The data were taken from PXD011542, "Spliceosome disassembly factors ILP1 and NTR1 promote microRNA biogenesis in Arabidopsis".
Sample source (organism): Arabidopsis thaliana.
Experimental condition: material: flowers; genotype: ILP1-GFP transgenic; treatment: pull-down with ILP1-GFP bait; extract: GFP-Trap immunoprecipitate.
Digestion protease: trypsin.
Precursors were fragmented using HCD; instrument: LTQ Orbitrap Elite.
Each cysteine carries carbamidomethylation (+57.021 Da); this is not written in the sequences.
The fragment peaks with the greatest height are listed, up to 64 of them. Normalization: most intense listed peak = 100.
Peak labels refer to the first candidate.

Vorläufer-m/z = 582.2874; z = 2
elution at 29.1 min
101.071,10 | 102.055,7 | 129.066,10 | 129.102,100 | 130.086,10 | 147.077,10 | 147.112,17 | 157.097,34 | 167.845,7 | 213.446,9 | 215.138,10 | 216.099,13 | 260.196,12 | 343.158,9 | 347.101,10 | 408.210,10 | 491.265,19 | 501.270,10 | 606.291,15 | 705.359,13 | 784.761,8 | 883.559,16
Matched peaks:
* 101.071 = immonium Q
* 129.102 = a2
* 130.086 = y1-NH3
* 147.112 = y1
* 157.097 = b2
* 216.099 = int. SQ
* 260.196 = y2
* 343.158 = int. QVD
* 347.101 = int. DCA
* 408.210 = y7-H2O++
* 491.265 = y4
* 606.291 = y5
* 705.359 = y6
Top candidate: GVSSQVDCAIK [near certain, 99%]
Calculated mass: 1162.5652 Da
Precursor mass error: -4.3 ppm
Matched intensity: 76%
Precursor neutral mass: 1162.560 Da